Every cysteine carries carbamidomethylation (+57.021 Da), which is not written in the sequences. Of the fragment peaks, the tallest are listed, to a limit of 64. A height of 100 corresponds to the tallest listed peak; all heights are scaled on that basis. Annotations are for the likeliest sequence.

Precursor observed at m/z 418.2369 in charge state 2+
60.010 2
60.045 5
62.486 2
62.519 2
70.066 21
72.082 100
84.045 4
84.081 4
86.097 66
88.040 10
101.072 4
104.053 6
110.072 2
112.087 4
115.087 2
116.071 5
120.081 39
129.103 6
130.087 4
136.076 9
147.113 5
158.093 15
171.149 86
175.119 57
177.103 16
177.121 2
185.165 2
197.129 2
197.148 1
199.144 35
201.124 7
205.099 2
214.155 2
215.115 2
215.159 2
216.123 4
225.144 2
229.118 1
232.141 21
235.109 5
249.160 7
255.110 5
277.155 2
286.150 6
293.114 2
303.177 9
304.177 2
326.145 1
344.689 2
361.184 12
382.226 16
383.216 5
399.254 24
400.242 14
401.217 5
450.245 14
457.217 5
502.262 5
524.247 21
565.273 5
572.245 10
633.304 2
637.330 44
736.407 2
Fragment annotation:
m/z 175.119: y1
m/z 232.141: y2
m/z 361.184: y3
m/z 524.247: y4
m/z 637.330: y5
m/z 199.144: b2
m/z 158.093: y1-NH3
m/z 215.115: y2-NH3
m/z 171.149: a2
m/z 249.160: internal LY-CO
m/z 277.155: internal LY
m/z 293.114: internal YE
m/z 72.082: imm. V
m/z 84.045: imm. E-H2O
m/z 86.097: imm. L/I
m/z 112.087: imm. R-NH3
m/z 136.076: imm. Y
Leading candidate: VVLYEGR
Confidence: confident
Also possible: none found
Molecular formula: C38H62N10O11
Backbone bonds with an ion: 5 of 6
Protein's organism: Drosophila melanogaster
Residues whose order the peaks leave open: none

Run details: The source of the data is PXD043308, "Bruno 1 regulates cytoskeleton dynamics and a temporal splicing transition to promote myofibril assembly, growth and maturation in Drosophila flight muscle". The sample material stems from Drosophila melanogaster. The sample: material: flight muscle. The proteins had been digested by trypsin. Acquired on Q Exactive HF with HCD.